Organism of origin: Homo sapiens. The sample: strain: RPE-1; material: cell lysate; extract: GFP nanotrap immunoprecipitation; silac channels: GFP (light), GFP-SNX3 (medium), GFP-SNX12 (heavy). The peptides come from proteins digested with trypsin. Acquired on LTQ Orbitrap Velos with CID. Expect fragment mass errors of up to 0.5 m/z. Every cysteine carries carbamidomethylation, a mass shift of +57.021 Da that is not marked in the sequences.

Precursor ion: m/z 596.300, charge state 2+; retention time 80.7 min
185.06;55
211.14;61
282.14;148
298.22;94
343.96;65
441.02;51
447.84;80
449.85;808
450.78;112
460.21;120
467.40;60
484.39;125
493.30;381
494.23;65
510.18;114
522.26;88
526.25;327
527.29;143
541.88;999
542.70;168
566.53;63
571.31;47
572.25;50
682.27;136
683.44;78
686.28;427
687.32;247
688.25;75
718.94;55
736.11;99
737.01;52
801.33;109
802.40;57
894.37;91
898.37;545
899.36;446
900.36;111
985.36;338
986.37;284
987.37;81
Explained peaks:
y_4 522.26
y_5 682.27
y_7 894.37
y_7^2 447.84
b_2 211.14
b_3 298.22
b_5 510.18
y_5 iso1 683.44
Rank 1: LPSPDCPFPR[Label:13C(6)]
Est. probability: 0.40